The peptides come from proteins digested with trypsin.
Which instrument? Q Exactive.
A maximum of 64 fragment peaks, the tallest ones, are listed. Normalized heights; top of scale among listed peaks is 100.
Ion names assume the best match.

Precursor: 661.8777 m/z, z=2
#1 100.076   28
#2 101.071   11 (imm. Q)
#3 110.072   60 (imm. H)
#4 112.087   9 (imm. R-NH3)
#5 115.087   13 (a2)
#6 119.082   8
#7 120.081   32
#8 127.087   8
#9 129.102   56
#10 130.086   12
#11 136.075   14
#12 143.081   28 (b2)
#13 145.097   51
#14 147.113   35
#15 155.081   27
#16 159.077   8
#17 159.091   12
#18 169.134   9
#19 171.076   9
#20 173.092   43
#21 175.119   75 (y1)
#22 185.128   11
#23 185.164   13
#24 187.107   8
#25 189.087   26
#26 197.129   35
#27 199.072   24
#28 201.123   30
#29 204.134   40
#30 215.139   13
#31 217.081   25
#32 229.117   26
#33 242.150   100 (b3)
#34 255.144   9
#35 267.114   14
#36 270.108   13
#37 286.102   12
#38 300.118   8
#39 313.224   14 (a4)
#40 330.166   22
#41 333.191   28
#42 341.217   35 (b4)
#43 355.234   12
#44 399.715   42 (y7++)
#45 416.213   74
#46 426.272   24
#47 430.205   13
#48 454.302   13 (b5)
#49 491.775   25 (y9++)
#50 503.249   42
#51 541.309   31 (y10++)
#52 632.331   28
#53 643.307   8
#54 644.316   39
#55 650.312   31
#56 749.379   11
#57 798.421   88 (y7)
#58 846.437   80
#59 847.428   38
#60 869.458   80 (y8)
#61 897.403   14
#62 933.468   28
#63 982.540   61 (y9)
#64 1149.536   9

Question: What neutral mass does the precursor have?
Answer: Subtract 1.00728 from the m/z and multiply the result by 2: 1321.741 Da.

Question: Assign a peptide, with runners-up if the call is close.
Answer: AAVVLAHGLSQTR
Match confidence: near certain, 99%
Competing matches: none

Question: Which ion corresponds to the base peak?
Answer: The ion b3 accounts for m/z 242.150: the first 3 residues (AAV), charge 1+.

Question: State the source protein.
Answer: Serine aminopeptidase S33 domain-containing protein (MXAN_0139, Q1DG01), residues 73 to 85.

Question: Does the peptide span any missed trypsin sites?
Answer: Zero missed sites.

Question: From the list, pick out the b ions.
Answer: b2, b3, b4 and b5.